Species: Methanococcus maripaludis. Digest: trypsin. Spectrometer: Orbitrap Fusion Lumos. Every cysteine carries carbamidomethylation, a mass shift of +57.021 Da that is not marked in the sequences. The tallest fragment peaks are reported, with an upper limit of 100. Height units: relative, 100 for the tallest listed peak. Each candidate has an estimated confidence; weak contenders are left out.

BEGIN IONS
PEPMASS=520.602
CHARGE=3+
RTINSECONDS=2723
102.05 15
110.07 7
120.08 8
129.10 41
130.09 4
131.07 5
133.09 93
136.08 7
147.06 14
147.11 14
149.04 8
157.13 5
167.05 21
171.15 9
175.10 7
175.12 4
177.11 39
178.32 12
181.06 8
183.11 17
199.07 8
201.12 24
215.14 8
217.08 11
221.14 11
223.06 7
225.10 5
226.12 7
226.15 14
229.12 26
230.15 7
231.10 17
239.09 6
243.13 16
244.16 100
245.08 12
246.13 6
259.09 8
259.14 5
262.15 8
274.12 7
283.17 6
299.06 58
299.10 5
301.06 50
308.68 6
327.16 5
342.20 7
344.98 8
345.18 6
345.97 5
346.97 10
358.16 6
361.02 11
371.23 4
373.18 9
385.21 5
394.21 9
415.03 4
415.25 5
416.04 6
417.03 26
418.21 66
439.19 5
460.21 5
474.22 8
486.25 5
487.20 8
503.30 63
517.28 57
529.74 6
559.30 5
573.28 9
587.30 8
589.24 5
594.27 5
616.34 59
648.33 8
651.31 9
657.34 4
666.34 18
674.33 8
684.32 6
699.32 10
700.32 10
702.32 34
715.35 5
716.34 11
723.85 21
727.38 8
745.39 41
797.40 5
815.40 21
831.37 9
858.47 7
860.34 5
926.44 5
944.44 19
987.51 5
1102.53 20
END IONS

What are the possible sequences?
1. LDTKDELEVICPK (confidence 99%)

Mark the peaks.
102.05 E immonium, 129.10 y1-H2O, 130.09 y1-NH3, 147.11 y1, 201.12 a2, 226.15 y2-H2O, 229.12 b2, 244.16 y2, 259.14 y4^2+, 308.68 y5^2+, 342.20 int LEV, 358.16 int DEL, 474.22 int TKDE, 486.25 int KDEL, 487.20 int DELE, 517.28 y4, 573.28 b5, 616.34 y5, 657.34 y11-H2O^2+, 666.34 y11^2+, 674.33 a6, 684.32 b6-H2O, 702.32 b6, 723.85 y12^2+, 727.38 y6-H2O, 745.39 y6, 797.40 b7-H2O, 815.40 b7, 858.47 y7, 926.44 b8-H2O, 944.44 b8, 987.51 y8, 1102.53 y9